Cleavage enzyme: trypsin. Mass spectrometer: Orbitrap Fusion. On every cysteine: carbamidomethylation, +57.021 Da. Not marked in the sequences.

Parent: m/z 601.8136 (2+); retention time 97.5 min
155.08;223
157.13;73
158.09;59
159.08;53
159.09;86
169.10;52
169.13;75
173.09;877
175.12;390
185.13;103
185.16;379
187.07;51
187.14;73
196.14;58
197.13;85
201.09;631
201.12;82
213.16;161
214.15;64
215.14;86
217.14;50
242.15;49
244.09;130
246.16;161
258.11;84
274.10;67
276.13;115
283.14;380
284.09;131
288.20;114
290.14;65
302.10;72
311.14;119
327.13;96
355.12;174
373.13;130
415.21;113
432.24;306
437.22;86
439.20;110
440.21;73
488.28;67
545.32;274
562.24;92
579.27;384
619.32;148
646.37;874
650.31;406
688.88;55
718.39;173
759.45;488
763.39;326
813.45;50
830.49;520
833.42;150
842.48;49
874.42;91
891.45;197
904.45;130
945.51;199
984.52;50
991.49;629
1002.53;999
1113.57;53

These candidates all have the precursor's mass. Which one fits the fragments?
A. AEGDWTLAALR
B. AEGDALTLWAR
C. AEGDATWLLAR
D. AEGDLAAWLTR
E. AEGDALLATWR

Answer B: AEGDALTLWAR. The number of matched b and y ions is 8 for A, 12 for B, 9 for C, 8 for D and 9 for E.

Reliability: high, 99%
Annotated peaks: y9 1002.53; a2 173.09; y5 646.37; b2 201.09; y7 830.49; y6 759.45; y1 175.12; y3 432.24; y4 545.32; y8 945.51; b4-H2O 355.12; y2 246.16; internal EGD-H2O 284.09; b4 373.13; internal GDA 244.09; y3-NH3 415.21; internal AL 185.13; W immonium 159.09; internal LT 215.14; internal LT-H2O 197.13; b3 258.11; internal LT-CO 187.14; internal AL-CO 157.13; internal EGD 302.10; y1-NH3 158.09; y10-H2O 1113.57; internal EG-CO 159.08; internal EG 187.07; y9-H2O 984.52; y7-NH3 813.45